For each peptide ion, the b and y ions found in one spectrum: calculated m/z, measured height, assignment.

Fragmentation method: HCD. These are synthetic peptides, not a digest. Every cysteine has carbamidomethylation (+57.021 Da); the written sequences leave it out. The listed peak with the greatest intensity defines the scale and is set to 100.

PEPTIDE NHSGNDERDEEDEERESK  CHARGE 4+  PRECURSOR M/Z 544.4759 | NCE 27
147.113 Th, 2.0 <y1+>
234.145 Th, 14.0 <y2+>
252.109 Th, 21.0 <b2+>
260.148 Th, 2.0 <y4++>
324.669 Th, 14.0 <y5++>
339.141 Th, 2.0 <b3+>
389.190 Th, 11.0 <y6++>
446.704 Th, 5.0 <y7++>
474.543 Th, 3.0 <y11+++>
517.557 Th, 100.0 <y12+++>
577.727 Th, 2.0 <b10++>
612.921 Th, 8.0 <y15+++>
625.232 Th, 26.0 <b6+>
641.931 Th, 69.0 <y16+++>
647.920 Th, 23.0 <b16+++>
676.930 Th, 4.0 <b17+++>
699.761 Th, 14.0 <b12++>
764.283 Th, 8.0 <b13++>
828.804 Th, 2.0 <b14++>

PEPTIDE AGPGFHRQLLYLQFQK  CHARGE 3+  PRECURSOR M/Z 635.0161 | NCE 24
147.113 Th, 25.0 <y1+>
426.217 Th, 25.0 <b8++>
482.759 Th, 100.0 <b9++>
539.301 Th, 100.0 <b10++>
620.833 Th, 50.0 <b11++>
663.382 Th, 50.0 <y5+>
668.890 Th, 25.0 <y10++>
677.375 Th, 50.0 <b12++>
737.420 Th, 75.0 <y11++>
741.404 Th, 50.0 <b13++>
826.446 Th, 75.0 <y6+>
839.465 Th, 50.0 <y13++>
887.991 Th, 25.0 <y14++>
939.530 Th, 25.0 <y7+>

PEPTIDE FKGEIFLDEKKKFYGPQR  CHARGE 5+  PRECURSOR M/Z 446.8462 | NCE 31
175.119 Th, 10.0 <y1+>
200.619 Th, 12.0 <y3++>
231.621 Th, 5.0 <b4++>
276.171 Th, 17.0 <b2+>
288.163 Th, 2.0 <b5++>
303.178 Th, 9.0 <y2+>
310.661 Th, 3.0 <y5++>
333.192 Th, 5.0 <b3+>
384.561 Th, 5.0 <y9+++>
400.230 Th, 28.0 <y3+>
418.239 Th, 1.0 <b7++>
427.575 Th, 18.0 <y10+++>
448.243 Th, 8.0 <y7++>
457.252 Th, 68.0 <y4+>
462.235 Th, 50.0 <b4+>
465.917 Th, 40.0 <y11+++>
503.612 Th, 100.0 <y12+++>
512.290 Th, 16.0 <y8++>
552.635 Th, 78.0 <y13+++>
575.319 Th, 24.0 <b5+>
576.338 Th, 29.0 <y9++>
590.330 Th, 3.0 <y14+++>
620.315 Th, 40.0 <y5+>
633.344 Th, 2.0 <y15+++>
640.859 Th, 23.0 <y10++>
652.351 Th, 1.0 <y16+++>
668.369 Th, 1.0 <b11++>
698.373 Th, 82.0 <y11++>
722.387 Th, 5.0 <b6+>
754.915 Th, 27.0 <y12++>
767.383 Th, 28.0 <y6+>
828.449 Th, 5.0 <y13++>
895.478 Th, 19.0 <y7+>
1023.573 Th, 7.0 <y8+>

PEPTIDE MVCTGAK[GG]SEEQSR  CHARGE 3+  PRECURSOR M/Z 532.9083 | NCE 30
175.119 Th, 9.0 <y1+>
231.116 Th, 35.0 <b2+>
262.151 Th, 11.0 <y2+>
390.210 Th, 17.0 <y3+>
391.147 Th, 12.0 <b3+>
489.236 Th, 22.0 <y7++>
492.194 Th, 2.0 <b4+>
519.252 Th, 28.0 <y4+>
524.755 Th, 11.0 <y8++>
549.216 Th, 3.0 <b5+>
553.265 Th, 24.0 <y9++>
603.789 Th, 33.0 <y10++>
620.253 Th, 3.0 <b6+>
648.295 Th, 29.0 <y5+>
683.804 Th, 92.0 <y11++>
733.339 Th, 23.0 <y12++>
735.327 Th, 100.0 <y6+>
977.465 Th, 21.0 <y7+>
1048.502 Th, 8.0 <y8+>
1105.523 Th, 21.0 <y9+>
1206.571 Th, 7.0 <y10+>

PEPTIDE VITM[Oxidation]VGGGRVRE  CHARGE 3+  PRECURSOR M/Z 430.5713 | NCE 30
148.060 Th, 4.5 <y1+>
213.160 Th, 10.1 <b2+>
365.701 Th, 6.7 <y7++>
403.230 Th, 1.1 <y3+>
415.236 Th, 12.4 <y8++>
488.753 Th, 12.4 <y9++>
539.277 Th, 100.0 <y10++>
595.819 Th, 18.0 <y11++>

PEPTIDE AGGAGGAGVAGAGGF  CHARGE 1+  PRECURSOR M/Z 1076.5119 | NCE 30
166.086 Th, 5.0 <y1+>
186.087 Th, 7.0 <b3+>
223.108 Th, 5.0 <y2+>
257.124 Th, 27.0 <b4+>
280.129 Th, 17.0 <y3+>
314.146 Th, 39.0 <b5+>
351.166 Th, 11.0 <y4+>
371.167 Th, 37.0 <b6+>
408.188 Th, 32.0 <y5+>
442.204 Th, 32.0 <b7+>
479.225 Th, 59.0 <y6+>
499.226 Th, 44.0 <b8+>
578.293 Th, 15.0 <y7+>
598.294 Th, 100.0 <b9+>
635.315 Th, 34.0 <y8+>
669.331 Th, 57.0 <b10+>
706.352 Th, 11.0 <y9+>
726.353 Th, 38.0 <b11+>
763.373 Th, 12.0 <y10+>
797.390 Th, 42.0 <b12+>
820.395 Th, 16.0 <y11+>
854.411 Th, 15.0 <b13+>
911.433 Th, 8.0 <b14+>
948.453 Th, 7.0 <y13+>

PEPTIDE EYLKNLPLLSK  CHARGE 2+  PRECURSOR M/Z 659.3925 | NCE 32
147.113 Th, 30.0 <y1+>
234.145 Th, 100.0 <y2+>
293.113 Th, 73.0 <b2+>
347.229 Th, 37.0 <y3+>
406.197 Th, 9.0 <b3+>
429.740 Th, 7.0 <b7++>
456.797 Th, 24.0 <y8++>
460.313 Th, 8.0 <y4+>
513.340 Th, 25.0 <y9++>
534.292 Th, 4.0 <b4+>
557.366 Th, 91.0 <y5+>
594.871 Th, 18.0 <y10++>
648.335 Th, 10.0 <b5+>
670.450 Th, 29.0 <y6+>
761.419 Th, 23.0 <b6+>
784.493 Th, 82.0 <y7+>
858.472 Th, 3.0 <b7+>
912.588 Th, 59.0 <y8+>
971.556 Th, 19.0 <b8+>
1025.672 Th, 30.0 <y9+>
1084.640 Th, 9.0 <b9+>
1171.672 Th, 3.0 <b10+>

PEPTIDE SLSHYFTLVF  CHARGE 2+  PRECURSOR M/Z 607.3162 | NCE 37
166.086 Th, 100.0 <y1+>
201.123 Th, 4.7 <b2+>
265.155 Th, 25.6 <y2+>
288.155 Th, 1.2 <b3+>
425.214 Th, 46.5 <b4+>
588.278 Th, 67.4 <b5+>
735.346 Th, 37.2 <b6+>
836.394 Th, 55.8 <b7+>
949.478 Th, 19.8 <b8+>
1048.546 Th, 2.3 <b9+>

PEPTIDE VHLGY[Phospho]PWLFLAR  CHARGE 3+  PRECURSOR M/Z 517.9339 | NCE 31
175.119 Th, 10.0 <y1+>
237.135 Th, 13.0 <b2+>
246.156 Th, 9.0 <y2+>
350.219 Th, 7.0 <b3+>
359.240 Th, 28.0 <y3+>
407.240 Th, 2.0 <b4+>
467.205 Th, 6.0 <b7++>
506.309 Th, 100.0 <y4+>
619.393 Th, 39.0 <y5+>
650.270 Th, 44.0 <b5+>
747.323 Th, 3.0 <b6+>
805.472 Th, 3.0 <y6+>
933.402 Th, 35.0 <b7+>
1046.486 Th, 3.0 <b8+>

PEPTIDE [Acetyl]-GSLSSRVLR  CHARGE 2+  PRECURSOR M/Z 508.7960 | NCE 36
175.119 Th, 100.0 <y1+>
187.071 Th, 15.0 <b2+>
272.190 Th, 2.0 <y4++>
288.203 Th, 10.0 <y2+>
300.155 Th, 23.0 <b3+>
315.664 Th, 1.0 <b6++>
315.706 Th, 5.0 <y5++>
359.222 Th, 6.0 <y6++>
387.187 Th, 13.0 <b4+>
387.271 Th, 17.0 <y3+>
415.764 Th, 12.0 <y7++>
459.280 Th, 7.0 <y8++>
630.321 Th, 16.0 <b6+>
717.437 Th, 6.0 <y6+>
729.389 Th, 14.0 <b7+>
830.521 Th, 1.0 <y7+>
842.473 Th, 24.0 <b8+>